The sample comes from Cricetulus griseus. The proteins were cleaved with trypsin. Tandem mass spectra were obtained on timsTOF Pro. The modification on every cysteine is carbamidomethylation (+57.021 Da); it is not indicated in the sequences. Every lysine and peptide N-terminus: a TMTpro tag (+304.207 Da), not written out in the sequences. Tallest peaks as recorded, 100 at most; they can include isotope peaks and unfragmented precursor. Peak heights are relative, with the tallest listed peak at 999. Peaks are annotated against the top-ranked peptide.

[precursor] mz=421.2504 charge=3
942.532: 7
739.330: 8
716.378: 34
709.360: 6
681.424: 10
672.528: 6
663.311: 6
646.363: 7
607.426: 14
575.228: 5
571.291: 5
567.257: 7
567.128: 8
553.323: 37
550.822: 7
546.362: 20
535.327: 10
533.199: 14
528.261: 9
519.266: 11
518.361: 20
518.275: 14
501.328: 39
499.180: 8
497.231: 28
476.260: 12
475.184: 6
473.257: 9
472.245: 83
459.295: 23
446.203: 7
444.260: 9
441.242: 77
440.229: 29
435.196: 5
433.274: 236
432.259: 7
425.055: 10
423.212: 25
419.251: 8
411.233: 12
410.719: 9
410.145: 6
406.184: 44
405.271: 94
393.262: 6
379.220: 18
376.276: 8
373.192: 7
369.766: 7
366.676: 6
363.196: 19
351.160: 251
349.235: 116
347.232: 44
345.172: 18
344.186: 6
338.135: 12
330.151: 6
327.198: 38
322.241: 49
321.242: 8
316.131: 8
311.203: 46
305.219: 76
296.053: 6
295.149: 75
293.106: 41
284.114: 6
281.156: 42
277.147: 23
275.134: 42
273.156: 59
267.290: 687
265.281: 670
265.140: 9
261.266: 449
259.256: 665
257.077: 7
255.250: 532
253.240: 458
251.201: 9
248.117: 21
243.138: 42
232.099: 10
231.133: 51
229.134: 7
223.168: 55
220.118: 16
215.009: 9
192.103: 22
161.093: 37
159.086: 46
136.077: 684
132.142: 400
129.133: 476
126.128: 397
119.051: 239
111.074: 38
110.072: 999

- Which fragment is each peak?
  110.072 immonium H, 111.074 immonium H 13C, 126.128 reporter, 129.133 reporter, 132.142 reporter, 136.077 immonium Y, 295.149 y2-NH3, 405.271 a1, 423.212 y3-NH3, 433.274 b1, 440.229 y3, 518.361 a2, 546.362 b2, 553.323 y4, 681.424 a3, 716.378 y5

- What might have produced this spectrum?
  QLYLQHR [90%]

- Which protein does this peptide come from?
  Alpha-N-acetylglucosaminidase (Naglu, G3HLX3), residues 221 to 227.

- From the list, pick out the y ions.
  y3, y4 and y5.

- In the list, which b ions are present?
  b1 and b2.

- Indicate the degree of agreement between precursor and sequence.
  The calculated m/z comes out at 421.2494, for an error of +2.4 ppm.